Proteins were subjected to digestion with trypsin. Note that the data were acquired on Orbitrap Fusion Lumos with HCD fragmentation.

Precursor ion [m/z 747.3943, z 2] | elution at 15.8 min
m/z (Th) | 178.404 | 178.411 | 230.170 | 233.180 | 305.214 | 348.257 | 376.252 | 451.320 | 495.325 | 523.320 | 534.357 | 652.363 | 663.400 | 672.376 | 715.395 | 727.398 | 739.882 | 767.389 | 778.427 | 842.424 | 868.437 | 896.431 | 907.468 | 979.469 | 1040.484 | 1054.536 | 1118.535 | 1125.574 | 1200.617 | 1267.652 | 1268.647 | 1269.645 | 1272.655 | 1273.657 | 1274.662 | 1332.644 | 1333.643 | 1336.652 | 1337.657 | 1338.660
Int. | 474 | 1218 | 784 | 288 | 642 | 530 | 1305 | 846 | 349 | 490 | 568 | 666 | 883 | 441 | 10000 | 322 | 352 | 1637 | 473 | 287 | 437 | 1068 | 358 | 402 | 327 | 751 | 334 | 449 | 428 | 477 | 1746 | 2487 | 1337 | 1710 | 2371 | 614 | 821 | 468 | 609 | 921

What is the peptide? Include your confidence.
(+304.21)-AFEDEM(+15.99)K(+304.21)
Posterior probability: 99%

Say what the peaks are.
305.214 -> whole tag, 348.257 -> a(1)+, 376.252 -> b(1)+, 451.320 -> y(1)+, 495.325 -> a(2)+, 523.320 -> b(2)+, 534.357 -> y(2)-CH4SO+, 652.363 -> b(3)+, 663.400 -> y(3)-CH4SO+, 715.395 -> prec-CH4SO++, 727.398 -> y(3)+, 767.389 -> b(4)+, 778.427 -> y(4)-CH4SO+, 842.424 -> y(4)+, 868.437 -> a(5)+, 896.431 -> b(5)+, 907.468 -> y(5)-CH4SO+, 979.469 -> b(6)-CH4SO+, 1054.536 -> y(6)-CH4SO+, 1118.535 -> y(6)+

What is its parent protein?
eIF5-mimic protein 1 (BZW2, Q9Y6E2), residues 128 to 134.